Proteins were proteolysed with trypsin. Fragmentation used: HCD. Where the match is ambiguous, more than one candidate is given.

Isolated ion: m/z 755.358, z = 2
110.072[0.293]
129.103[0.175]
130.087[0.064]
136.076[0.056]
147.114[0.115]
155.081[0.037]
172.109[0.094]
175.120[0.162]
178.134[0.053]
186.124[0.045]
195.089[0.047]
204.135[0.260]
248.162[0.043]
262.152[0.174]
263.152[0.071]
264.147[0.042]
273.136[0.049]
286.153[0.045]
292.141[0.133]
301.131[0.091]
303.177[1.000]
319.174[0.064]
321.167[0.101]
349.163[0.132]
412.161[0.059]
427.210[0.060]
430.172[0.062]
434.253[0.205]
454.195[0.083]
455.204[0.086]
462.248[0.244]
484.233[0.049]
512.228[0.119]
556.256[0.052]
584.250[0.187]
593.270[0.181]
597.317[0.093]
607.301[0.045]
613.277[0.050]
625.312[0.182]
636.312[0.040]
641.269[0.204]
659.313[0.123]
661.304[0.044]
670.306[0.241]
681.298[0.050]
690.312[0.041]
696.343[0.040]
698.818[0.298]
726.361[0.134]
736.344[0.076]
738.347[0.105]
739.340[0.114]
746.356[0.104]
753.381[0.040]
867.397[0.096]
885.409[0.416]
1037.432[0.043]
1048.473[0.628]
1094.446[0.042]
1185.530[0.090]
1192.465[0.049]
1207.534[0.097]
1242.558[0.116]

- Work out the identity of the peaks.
  175.120 (y1), 303.177 (y2), 659.313 (y6), 885.409 (y8), 1048.473 (y9), 1185.530 (y10), 593.270 (y10^2), 1242.558 (y11), 670.306 (y12^2), 698.818 (y13^2), 462.248 (b5), 625.312 (b6), 1207.534 (b12), 286.153 (y2-NH3), 739.340 (y7-NH3), 867.397 (y8-H2O), 661.304 (y12-H2O^2), 607.301 (b6-H2O), 736.344 (b7-H2O), 434.253 (a5), 597.317 (a6), 746.356 (p-H2O^2), 155.081 (int GP), 195.089 (int GH), 273.136 (int HY-CO), 292.141 (int PGH), 301.131 (int HY), 349.163 (int GPGH), 412.161 (int HYE-H2O), 430.172 (int HYE), 454.195 (int PPSGD), 455.204 (int PGHY), 584.250 (int PGHYE), 681.298 (int PGHYEP), 110.072 (H immonium), 136.076 (Y immonium)

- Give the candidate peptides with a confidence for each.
  IGPGHYEPPSGDQR
Estimated probability: 99%
Could also be: n/a

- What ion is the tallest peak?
  That peak, m/z 303.177, is y2: the last 2 residues (QR), charge 1+.

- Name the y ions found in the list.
  y1, y2, y6, y8, y9, y10, y11, y12 and y13.

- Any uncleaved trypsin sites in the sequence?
  Missed sites: 0.

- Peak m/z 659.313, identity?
  The m/z 659.313 peak is y6, meaning the last 6 residues (PSGDQR), charge 1+.